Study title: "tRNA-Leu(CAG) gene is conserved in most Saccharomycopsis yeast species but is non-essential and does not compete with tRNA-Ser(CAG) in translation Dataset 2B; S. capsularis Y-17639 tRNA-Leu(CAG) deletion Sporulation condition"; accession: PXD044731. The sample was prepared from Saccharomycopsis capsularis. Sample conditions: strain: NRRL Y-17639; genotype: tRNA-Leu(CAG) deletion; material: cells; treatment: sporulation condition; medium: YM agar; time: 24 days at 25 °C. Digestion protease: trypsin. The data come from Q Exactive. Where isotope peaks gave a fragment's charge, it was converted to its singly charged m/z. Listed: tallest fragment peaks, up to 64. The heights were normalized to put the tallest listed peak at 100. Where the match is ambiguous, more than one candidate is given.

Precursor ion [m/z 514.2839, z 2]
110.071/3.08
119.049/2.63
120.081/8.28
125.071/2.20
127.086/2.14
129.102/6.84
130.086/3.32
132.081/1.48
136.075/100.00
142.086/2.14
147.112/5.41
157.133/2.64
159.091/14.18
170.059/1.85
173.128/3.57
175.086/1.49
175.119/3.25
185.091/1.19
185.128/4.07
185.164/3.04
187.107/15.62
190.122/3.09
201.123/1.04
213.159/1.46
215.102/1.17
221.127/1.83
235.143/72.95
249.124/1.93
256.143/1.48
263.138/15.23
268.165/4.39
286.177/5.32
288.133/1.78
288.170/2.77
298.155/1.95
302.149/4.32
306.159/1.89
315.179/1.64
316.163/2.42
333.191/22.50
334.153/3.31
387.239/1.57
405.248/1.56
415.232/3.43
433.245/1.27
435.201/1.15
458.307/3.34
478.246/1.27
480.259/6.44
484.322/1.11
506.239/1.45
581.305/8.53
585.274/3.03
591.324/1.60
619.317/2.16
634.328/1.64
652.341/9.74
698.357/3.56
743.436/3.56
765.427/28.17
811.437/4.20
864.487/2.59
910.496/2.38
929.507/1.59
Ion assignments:
  147.112 y1
  333.191 y2
  480.259 y3
  581.305 y4
  652.341 y5
  765.427 y6
  263.138 b2
  129.102 y1-H2O
  130.086 y1-NH3
  315.179 y2-H2O
  316.163 y2-NH3
  634.328 y5-H2O
  235.143 a2
  157.133 LA-CO internal
  185.128 LA internal
  185.164 VL-CO internal
  213.159 VL internal
  221.127 TF-CO internal
  249.124 TF internal
  268.165 LAT-H2O internal
  286.177 LAT internal
  306.159 FW-CO internal
  334.153 FW internal
  433.245 LATF internal
  435.201 TFW internal
  506.239 ATFW internal
  120.081 immonium F
  136.075 immonium Y
  159.091 immonium W
Top candidate: YVLATFWK
Conf.: 0.99
Elemental formula: C53H74N10O11
Calculated mass: 1026.5539 Da
Mass error: -0.6 ppm
Bond coverage: 6 of 7
Protein: Lysophosphatidic acid acyltransferase (DASC09_047610, A0AAV5QRS2)
Protein positions: 343-350
Precursor neutral mass: 1026.553 Da